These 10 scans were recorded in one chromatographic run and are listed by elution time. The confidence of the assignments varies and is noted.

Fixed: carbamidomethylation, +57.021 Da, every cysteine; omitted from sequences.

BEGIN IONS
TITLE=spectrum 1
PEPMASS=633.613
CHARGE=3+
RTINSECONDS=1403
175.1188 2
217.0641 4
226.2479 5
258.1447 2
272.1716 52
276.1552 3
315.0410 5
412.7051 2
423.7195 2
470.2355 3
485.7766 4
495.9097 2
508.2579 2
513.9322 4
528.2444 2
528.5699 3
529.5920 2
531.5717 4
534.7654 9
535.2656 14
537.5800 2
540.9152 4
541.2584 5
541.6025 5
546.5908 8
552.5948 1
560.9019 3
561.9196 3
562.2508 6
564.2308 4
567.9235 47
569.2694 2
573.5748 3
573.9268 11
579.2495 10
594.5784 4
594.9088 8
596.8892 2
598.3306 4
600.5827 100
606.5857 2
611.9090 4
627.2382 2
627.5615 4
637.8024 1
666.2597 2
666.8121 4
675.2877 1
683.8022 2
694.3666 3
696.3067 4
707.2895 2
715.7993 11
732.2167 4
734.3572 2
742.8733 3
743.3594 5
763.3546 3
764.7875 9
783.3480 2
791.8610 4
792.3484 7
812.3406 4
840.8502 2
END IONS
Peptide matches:
#1 RESVNQGS(+79.97)DAIDRDEK (confidence 50%)
#2 RES(+79.97)VNQGSDAIDRDEK (confidence 10%)
Too few site-determining ions to place the modification firmly.
Explained peaks (best match): 258.14: y2-H2O, 276.16: y2, 423.72: y7++, 569.27: b5-NH3, 763.35: b14-H3PO4++, 812.34: b14++

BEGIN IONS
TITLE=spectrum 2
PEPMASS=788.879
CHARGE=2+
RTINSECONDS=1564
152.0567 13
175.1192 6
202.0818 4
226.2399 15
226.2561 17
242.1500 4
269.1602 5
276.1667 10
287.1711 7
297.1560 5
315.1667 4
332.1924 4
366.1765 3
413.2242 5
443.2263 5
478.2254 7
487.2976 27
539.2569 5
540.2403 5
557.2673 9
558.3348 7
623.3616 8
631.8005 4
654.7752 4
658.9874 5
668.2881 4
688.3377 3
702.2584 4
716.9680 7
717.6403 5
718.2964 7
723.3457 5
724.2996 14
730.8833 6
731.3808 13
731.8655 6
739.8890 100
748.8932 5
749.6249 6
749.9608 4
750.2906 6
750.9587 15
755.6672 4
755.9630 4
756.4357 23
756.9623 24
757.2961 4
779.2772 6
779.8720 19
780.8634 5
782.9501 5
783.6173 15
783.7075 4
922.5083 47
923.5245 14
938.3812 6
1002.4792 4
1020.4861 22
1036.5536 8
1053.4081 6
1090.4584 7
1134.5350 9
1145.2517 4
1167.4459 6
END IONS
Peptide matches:
#1 GGSLQNPS(+79.97)PTAPSRK (confidence 99%)
Explained peaks: 202.08: b3, 242.15: internal LQ, 287.17: a4, 297.16: b4-H2O, 315.17: b4, 443.23: b5, 487.30: y4, 539.26: b6-H2O, 540.24: b6-NH3, 557.27: b6, 558.33: y5, 631.80: y11++, 688.34: y12++, 723.35: b8-H3PO4, 731.87: y13++, 739.89: precursor-H3PO4++, 756.44: y7, 779.87: precursor-H2O++, 922.51: y9-H3PO4, 1002.48: y9-H2O, 1020.49: y9, 1036.55: y10-H3PO4, 1090.46: b11, 1134.54: y10

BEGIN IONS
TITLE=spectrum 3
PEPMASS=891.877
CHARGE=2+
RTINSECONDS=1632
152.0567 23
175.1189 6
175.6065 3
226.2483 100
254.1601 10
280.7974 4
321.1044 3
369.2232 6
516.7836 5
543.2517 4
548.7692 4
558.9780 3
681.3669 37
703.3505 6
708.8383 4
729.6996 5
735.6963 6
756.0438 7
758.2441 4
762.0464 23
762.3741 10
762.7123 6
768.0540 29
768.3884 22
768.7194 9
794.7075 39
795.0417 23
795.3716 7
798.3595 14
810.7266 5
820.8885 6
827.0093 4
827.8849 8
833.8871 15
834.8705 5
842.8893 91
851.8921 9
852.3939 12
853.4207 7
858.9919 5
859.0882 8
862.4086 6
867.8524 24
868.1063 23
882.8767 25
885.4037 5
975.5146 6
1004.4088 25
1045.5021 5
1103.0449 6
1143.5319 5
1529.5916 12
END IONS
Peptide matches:
#1 RPSSDSMSS(+79.97)SPPGSPAR (confidence 25%)
#2 RPSSDSMSSS(+79.97)PPGSPAR (confidence 25%)
#3 RPSSDS(+79.97)MSSSPPGSPAR (confidence 25%)
#4 RPSSDSMS(+79.97)SSPPGSPAR (confidence 15%)
Too few site-determining ions to place the modification firmly.
Explained peaks (best match): 175.12: y1, 254.16: b2, 543.25: b5, 681.37: y7, 842.89: precursor-H3PO4++, 882.88: precursor-H2O++, 1004.41: b10-H3PO4, 1529.59: y15

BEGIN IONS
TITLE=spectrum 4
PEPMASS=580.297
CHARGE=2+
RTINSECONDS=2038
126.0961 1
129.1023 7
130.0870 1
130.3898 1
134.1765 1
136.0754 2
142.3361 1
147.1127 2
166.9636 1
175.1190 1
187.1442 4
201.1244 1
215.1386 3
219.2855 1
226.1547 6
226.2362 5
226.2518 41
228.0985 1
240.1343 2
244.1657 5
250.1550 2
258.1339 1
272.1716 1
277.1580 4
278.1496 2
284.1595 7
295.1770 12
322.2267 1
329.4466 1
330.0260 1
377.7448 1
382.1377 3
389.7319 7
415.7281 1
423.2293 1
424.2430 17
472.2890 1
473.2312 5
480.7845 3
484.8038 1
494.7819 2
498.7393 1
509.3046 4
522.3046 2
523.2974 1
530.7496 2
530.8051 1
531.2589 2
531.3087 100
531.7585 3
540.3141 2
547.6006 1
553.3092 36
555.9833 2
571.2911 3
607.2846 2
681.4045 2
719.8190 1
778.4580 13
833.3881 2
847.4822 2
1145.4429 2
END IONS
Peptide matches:
#1 TLS(+79.97)PKPPSPR (confidence 99%)
Explained peaks: 175.12: y1, 187.14: a2, 215.14: b2, 226.15: internal PK, 272.17: y2, 277.16: y5++, 284.16: b3-H3PO4, 382.14: b3, 389.73: y7++, 424.24: y8-H3PO4++, 473.23: y8++, 480.78: y9-H3PO4++, 509.30: b5-H3PO4, 531.31: precursor-H3PO4++, 553.31: y5, 571.29: precursor-H2O++, 607.28: b5, 681.40: y6, 778.46: y7, 847.48: y8-H3PO4

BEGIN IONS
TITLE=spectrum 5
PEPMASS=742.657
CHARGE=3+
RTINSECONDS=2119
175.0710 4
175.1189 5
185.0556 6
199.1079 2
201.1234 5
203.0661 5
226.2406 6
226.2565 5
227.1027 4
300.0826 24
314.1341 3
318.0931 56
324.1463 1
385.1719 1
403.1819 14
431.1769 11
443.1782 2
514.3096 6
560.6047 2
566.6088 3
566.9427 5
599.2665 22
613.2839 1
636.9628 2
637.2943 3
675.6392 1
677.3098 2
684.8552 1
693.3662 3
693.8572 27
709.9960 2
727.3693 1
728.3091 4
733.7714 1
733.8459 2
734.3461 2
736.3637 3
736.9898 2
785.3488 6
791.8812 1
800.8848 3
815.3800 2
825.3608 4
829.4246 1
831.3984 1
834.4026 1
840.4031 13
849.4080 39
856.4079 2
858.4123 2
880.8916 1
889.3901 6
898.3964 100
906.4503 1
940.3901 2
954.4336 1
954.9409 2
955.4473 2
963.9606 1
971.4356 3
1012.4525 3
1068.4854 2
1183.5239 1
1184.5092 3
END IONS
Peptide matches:
#1 DSDIPESEGIDKDGSS(+79.97)PNKR (confidence 85%)
#2 DSDIPESEGIDKDGS(+79.97)SPNKR (confidence 15%)
Too few site-determining ions to place the modification firmly.
Explained peaks (best match): 175.07: a2, 175.12: y1, 185.06: b2-H2O, 199.11: internal PE-CO, 203.07: b2, 227.10: internal PE, 300.08: b3-H2O, 314.13: internal PES, 318.09: b3, 403.18: a4, 431.18: b4, 443.18: internal PESE, 514.31: y4, 613.28: internal PESEGI, 636.96: y17+++, 637.29: y17+++ isotope, 677.31: y12++, 710.00: precursor-H3PO4+++, 736.36: y14-H3PO4++, 785.35: y14++, 800.88: y15-H3PO4++, 825.36: y7, 849.41: y16-H3PO4++, 889.39: y16-H2O++, 898.40: y16++, 940.39: y8, 954.94: y17++, 955.45: y17++ isotope, 1012.45: y18++, 1068.49: y9

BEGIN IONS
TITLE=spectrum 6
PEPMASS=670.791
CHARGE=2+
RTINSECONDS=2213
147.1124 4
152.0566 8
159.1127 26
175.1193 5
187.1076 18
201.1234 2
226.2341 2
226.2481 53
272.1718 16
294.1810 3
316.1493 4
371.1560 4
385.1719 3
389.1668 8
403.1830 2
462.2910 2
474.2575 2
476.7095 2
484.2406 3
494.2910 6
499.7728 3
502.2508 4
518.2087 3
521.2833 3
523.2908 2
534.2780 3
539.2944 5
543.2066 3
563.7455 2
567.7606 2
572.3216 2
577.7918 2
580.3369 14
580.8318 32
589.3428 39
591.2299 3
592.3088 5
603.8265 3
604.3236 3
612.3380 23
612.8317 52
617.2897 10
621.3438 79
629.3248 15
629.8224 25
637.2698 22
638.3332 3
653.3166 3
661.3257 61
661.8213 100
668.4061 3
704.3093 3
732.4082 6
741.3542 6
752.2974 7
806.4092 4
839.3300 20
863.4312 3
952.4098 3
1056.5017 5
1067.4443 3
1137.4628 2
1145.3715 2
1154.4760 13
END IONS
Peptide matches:
#1 SVSDLSDPST(+79.97)PR (confidence 60%)
#2 SVSDLSDPS(+79.97)TPR (confidence 40%)
Too few site-determining ions to place the modification firmly.
Explained peaks (best match): 159.11: a2, 175.12: y1, 187.11: b2, 272.17: y2, 316.15: internal SDL, 371.16: b4-H2O, 389.17: b4, 403.18: internal SDLS, 474.26: a5, 476.71: y8++, 484.24: b5-H2O, 502.25: b5, 539.29: y5-H3PO4, 637.27: y5, 704.31: b7, 741.35: y7-H3PO4, 752.30: y6, 839.33: y7, 952.41: y8, 1056.50: y10-H3PO4, 1067.44: y9, 1154.48: y10

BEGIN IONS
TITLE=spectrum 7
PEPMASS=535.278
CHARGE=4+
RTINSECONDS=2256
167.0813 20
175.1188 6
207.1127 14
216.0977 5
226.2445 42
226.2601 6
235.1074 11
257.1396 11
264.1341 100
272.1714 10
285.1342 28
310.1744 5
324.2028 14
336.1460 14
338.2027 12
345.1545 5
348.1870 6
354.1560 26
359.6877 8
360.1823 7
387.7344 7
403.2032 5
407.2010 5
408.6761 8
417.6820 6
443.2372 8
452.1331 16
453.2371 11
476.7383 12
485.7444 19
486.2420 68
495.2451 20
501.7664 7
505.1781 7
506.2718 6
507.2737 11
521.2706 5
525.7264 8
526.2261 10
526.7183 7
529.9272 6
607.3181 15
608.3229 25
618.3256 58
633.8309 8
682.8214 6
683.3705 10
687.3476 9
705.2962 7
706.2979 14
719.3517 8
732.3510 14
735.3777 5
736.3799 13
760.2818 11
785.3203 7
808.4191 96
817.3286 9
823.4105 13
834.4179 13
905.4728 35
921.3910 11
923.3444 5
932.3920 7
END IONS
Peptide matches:
#1 KVHNPVVESSIQPQRS(+79.97)PR (confidence 45%)
#2 KVHNPVVES(+79.97)SIQPQRSPR (confidence 10%)
#3 KVHNPVVESS(+79.97)IQPQRSPR (confidence 5%)
Too few site-determining ions to place the modification firmly.
Explained peaks (best match): 175.12: y1, 272.17: y2, 338.20: b6++, 387.73: b7++, 633.83: y11-H3PO4++, 682.82: y11++, 683.37: y12-H3PO4++, 706.30: y5-NH3, 732.35: y12++

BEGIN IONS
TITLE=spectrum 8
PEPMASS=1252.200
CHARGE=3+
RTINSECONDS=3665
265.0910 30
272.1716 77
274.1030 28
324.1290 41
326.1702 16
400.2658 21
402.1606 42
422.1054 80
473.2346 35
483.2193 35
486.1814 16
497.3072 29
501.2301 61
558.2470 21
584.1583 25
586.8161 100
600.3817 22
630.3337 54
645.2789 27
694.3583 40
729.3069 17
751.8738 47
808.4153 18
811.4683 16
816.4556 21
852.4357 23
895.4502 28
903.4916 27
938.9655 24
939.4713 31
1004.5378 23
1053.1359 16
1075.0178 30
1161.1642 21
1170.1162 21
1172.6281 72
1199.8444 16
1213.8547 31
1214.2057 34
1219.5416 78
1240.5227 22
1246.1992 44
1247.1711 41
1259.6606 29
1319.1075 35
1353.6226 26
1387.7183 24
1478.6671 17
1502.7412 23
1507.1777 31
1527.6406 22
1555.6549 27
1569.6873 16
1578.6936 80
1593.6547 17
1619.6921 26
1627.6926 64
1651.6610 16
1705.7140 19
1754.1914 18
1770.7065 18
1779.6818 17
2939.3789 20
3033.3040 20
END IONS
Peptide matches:
#1 ASDAGVGSGSYS(+79.97)GGEEDGSQSSSLDQSPATSSESLKPR (confidence 65%)
#2 ASDAGVGSGS(+79.97)YSGGEEDGSQSSSLDQSPATSSESLKPR (confidence 30%)
Too few site-determining ions to place the modification firmly.
Explained peaks (best match): 272.17: y2, 274.10: b3, 400.27: y3, 402.16: b5, 473.23: a6, 483.22: b6-H2O, 501.23: b6, 558.25: b7, 586.82: y11++, 600.38: y5, 630.33: y12++, 645.28: b8, 694.36: y13++, 751.87: y14++, 808.42: y15++, 816.46: y7, 895.45: y17++, 903.49: y8, 938.97: y18++, 939.47: y18++ isotope, 1004.54: y9, 1075.02: y21++, 1161.16: y35+++, 1172.63: y11, 1219.54: precursor-H3PO4+++, 1246.20: precursor-H2O+++, 1259.66: y12, 1387.72: y13, 1502.74: y14, 1555.65: y30++, 1578.69: y32-H3PO4++, 1627.69: y32++, 1705.71: y34++

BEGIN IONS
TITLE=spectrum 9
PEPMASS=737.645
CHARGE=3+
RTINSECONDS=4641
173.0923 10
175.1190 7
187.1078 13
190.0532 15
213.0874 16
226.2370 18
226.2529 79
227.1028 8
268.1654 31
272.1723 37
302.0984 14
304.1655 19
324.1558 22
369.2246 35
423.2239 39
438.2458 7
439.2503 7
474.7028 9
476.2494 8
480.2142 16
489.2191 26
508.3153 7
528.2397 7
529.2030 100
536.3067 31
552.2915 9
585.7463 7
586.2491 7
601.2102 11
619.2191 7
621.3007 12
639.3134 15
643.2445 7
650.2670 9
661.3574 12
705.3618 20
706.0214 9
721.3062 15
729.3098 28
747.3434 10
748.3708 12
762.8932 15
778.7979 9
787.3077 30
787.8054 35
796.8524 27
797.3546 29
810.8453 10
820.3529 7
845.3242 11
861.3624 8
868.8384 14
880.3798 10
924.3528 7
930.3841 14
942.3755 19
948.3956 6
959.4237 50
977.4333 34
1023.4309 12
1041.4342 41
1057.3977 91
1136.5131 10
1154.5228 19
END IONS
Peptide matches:
#1 DGETSEPPEVIPDYENS(+79.97)PR (confidence 99%)
Explained peaks: 175.12: y1, 272.17: y2, 302.10: b3, 324.16: internal EPP, 423.22: internal PPEV, 480.21: y8-H3PO4++, 529.20: y8++, 536.31: internal PPEVI, 585.75: y9++, 586.25: y9++ isotope, 601.21: b6-H2O, 619.22: b6, 747.34: y6-H3PO4, 796.85: y13++, 797.35: y13++ isotope, 845.32: y6, 924.35: b9-H2O, 942.38: b9, 959.42: y8-H3PO4, 1023.43: b10-H2O, 1041.43: b10, 1057.40: y8, 1136.51: b11-H2O, 1154.52: b11

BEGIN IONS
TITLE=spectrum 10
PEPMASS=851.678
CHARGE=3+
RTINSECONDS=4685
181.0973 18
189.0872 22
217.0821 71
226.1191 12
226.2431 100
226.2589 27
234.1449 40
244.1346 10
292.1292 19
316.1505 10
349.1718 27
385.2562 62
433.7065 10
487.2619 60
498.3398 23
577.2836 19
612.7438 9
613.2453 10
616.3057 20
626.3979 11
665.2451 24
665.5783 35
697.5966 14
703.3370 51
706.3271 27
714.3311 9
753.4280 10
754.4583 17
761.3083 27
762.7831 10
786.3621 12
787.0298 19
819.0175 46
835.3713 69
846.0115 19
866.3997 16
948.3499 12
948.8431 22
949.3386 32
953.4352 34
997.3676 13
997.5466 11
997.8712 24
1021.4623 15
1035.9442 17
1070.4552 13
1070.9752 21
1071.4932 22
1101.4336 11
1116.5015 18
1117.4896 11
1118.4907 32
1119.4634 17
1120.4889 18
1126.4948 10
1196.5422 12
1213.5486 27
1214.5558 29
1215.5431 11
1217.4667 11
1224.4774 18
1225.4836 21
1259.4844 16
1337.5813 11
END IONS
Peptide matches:
#1 SEVS(+79.97)PERETELDS(+79.97)VEEEVDSK (confidence 98%)
Explained peaks: 189.09: a2, 217.08: b2, 234.14: y2, 316.15: b3, 349.17: y3, 577.28: y5, 612.74: b10++, 613.25: b10++ isotope, 706.33: y6, 761.31: b13-H3PO4++, 819.02: precursor-H3PO4+++, 835.37: y7, 1035.94: y17++, 1070.46: y18-H3PO4++, 1101.43: y9, 1118.49: y10-H3PO4, 1126.49: b10-H3PO4, 1224.48: b10, 1225.48: b10 isotope

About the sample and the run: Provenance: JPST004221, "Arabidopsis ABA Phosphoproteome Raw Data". Species: Arabidopsis thaliana. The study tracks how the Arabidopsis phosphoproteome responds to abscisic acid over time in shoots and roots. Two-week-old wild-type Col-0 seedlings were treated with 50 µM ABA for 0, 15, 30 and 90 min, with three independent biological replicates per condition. Experimental condition: strain: Col-0; genotype: wild type; material: root; treatment: abscisic acid (ABA); dose: 50 µM; time: 0 min; extract: phosphopeptide enrichment (HAMMOC). Protease used: trypsin. Fragmentation by HCD; spectra measured on Q Exactive.